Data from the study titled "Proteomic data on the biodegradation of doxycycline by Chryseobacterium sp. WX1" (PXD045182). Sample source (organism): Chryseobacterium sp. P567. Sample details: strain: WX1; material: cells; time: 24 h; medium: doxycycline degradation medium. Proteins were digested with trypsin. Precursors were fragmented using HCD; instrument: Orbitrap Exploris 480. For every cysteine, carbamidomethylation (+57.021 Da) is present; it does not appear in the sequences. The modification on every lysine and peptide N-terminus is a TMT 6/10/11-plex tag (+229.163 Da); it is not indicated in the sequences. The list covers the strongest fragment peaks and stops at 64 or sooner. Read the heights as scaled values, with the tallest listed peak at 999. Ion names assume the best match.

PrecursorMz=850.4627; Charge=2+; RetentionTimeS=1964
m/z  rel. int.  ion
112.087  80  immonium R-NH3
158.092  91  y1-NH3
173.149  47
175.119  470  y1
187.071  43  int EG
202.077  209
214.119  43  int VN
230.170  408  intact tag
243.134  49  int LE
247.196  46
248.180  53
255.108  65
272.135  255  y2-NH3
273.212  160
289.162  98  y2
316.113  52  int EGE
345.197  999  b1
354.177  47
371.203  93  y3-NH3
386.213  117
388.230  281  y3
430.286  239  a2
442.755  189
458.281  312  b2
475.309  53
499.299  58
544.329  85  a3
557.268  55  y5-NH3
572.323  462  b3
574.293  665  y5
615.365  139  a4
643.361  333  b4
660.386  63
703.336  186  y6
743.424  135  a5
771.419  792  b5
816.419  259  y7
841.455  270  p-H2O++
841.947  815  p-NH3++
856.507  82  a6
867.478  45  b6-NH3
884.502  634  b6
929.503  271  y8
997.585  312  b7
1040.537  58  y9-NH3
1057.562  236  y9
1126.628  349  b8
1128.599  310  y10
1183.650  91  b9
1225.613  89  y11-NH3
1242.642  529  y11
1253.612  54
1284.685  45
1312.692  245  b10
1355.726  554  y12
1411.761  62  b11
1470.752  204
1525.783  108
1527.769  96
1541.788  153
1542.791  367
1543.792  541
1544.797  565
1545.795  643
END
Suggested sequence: DINAQLLEGEVNR (99%)
Elemental formula: C69[13C]4H123N20[15N]O25; Precursor mass error: +0.3 ppm; Explained intensity: 75%; Residues whose order the peaks leave open: none